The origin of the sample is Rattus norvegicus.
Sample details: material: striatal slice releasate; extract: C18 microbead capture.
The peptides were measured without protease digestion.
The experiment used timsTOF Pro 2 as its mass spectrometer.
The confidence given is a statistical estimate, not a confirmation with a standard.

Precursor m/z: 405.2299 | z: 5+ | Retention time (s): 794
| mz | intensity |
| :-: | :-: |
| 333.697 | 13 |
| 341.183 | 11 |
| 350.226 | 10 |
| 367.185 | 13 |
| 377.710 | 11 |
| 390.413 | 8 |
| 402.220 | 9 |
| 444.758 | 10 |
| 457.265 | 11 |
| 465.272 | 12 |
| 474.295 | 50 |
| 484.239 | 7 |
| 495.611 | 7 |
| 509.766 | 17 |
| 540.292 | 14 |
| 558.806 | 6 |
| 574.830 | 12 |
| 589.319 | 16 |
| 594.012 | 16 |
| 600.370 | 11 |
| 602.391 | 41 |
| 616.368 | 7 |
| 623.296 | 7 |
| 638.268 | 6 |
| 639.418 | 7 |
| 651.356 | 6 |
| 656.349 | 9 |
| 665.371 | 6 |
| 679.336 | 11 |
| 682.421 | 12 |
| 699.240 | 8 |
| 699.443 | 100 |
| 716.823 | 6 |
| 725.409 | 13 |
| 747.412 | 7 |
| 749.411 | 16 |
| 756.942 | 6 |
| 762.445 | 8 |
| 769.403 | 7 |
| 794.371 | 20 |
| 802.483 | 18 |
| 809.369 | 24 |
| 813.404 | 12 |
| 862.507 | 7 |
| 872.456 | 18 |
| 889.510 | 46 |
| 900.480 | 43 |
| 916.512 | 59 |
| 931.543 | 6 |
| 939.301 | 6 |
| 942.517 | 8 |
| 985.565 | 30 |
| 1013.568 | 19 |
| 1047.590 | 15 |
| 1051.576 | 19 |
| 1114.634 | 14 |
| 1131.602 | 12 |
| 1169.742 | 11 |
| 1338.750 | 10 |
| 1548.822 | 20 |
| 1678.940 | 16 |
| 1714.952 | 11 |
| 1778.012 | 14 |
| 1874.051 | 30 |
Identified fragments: y4 (474.295), y5 (602.391), y6 (699.443), y6^2+ (350.226), y7 (862.507), y12^2+ (756.942), y14 (1778.012), y14^2+ (889.510), b5^2+ (333.697), b7 (900.480), b12 (1548.822), y4-NH3 (457.265), y6-NH3 (682.421), y11-H2O (1338.750), internal PHKRP (616.368)
Candidates, best first: {"FPHKRPHFLYPKSRLV": "firm"}
PTMs: none
Precursor mass error: -17.0 ppm
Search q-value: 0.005
Stretches of unproven order: F1-P2, H3-K4, P6-H7, F8-L9, S13-V16